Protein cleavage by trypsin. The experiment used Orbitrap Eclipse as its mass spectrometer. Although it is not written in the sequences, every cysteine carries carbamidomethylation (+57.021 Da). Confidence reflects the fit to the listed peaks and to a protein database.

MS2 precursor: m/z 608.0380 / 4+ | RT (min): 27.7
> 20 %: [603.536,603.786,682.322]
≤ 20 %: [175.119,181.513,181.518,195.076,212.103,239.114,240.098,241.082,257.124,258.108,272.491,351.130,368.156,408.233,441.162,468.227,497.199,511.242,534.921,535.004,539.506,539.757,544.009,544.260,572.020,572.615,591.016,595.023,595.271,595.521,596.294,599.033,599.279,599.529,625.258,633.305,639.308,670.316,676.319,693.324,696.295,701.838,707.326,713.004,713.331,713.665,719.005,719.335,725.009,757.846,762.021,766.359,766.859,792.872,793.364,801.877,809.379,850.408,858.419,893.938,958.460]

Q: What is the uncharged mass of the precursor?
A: Using (m/z − 1.00728) × 4, the mass is 2428.123 Da.

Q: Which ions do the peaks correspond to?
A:
mz,ion
603.786,precursor-NH3++++
603.536,precursor-H2O++++
682.322,y17+++
639.308,y16+++
725.009,y18+++
596.294,y15+++
240.098,b2-NH3+
572.615,y14+++
534.921,y13+++
801.877,y13++
368.156,b3-NH3+
793.364,y13-NH3++
468.227,y11+++
696.295,b6-H2O+
257.124,b2+
858.419,y14++
175.119,y1+
757.846,y12-NH3++
272.491,y6+++
544.009,y18++++
766.859,y12++ 13C
958.460,y16++
701.838,y11++
511.242,y12+++
766.359,y12++
544.260,y18++++ 13C
625.258,b5-H2O+
693.324,y11-NH3++
239.114,b2-H2O+
497.199,b4-NH3+
792.872,y13-H2O++
893.938,y15++
258.108,QE internal
809.379,b7-H2O+
408.233,y6++

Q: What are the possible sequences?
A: QQQEEALAEAEEEERRQAER 0.99